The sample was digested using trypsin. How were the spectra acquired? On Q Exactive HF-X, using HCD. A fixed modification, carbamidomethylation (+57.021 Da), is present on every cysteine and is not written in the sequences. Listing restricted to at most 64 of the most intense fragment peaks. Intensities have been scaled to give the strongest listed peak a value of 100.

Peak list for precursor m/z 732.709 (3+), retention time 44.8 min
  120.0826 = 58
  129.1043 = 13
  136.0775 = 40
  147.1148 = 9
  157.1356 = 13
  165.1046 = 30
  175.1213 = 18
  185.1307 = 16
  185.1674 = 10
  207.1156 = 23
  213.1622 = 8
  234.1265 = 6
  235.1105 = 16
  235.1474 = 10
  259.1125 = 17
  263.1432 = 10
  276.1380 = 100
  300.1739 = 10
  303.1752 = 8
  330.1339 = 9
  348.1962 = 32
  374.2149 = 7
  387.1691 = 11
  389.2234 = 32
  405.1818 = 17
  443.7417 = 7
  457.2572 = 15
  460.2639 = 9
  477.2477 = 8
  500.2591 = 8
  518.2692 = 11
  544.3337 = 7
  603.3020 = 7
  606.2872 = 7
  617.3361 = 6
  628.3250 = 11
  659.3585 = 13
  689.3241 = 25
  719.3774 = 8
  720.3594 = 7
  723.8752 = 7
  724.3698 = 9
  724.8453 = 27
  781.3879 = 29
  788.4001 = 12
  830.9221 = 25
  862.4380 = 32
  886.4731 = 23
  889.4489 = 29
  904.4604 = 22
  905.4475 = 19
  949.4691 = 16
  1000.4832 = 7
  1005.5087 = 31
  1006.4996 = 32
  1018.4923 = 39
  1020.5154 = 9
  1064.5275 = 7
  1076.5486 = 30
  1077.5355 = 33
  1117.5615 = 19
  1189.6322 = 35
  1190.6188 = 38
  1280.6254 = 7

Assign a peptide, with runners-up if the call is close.
  SFSTIVLAGDNAASPHGNPGQR (99%)

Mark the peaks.
mz,ion
120.0826,immonium F
175.1213,y1
207.1156,a2
235.1105,b2
405.1818,b4-H2O
457.2572,y4
518.2692,b5-H2O
603.3020,y12²⁺
617.3361,b6-H2O
628.3250,y6
689.3241,y14²⁺
724.8453,y15²⁺
781.3879,y16²⁺
830.9221,y17²⁺
862.4380,y8
949.4691,y9
1020.5154,y10

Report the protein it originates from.
Xaa-Pro peptidase family protein (RAK27_06800, A0AAW9K7V1, Carnobacterium maltaromaticum), residues 192 to 213.

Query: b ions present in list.
b2.